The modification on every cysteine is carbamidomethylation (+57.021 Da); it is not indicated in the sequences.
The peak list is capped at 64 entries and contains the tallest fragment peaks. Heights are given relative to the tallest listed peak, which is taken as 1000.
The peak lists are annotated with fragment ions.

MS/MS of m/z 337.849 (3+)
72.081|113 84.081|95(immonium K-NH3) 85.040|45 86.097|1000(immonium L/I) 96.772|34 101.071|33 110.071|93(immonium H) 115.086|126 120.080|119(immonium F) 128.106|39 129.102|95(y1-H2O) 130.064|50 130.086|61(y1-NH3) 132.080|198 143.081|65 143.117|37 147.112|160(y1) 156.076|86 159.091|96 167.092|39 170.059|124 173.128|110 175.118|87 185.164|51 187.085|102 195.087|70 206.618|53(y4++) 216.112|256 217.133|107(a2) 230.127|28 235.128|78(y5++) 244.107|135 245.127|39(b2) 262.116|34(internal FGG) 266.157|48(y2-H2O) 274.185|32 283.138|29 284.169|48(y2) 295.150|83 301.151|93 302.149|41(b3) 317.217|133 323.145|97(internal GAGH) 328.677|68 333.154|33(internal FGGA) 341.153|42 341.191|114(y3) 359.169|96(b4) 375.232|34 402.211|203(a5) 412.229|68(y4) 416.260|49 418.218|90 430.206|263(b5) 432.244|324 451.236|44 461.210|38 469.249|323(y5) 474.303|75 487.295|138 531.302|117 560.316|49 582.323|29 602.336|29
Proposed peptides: {"PFGGALGAGHK": 0.99}
Mods: none | Elemental formula: C46H70N14O12 | Monoisotopic mass: 1010.5298 Da | Matched intensity: 49% | Bond coverage: 9 of 10 | Measured neutral mass: 1010.525 Da

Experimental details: Enzyme used for proteolysis: trypsin. The instrument was Q Exactive, and the fragmentation method was HCD.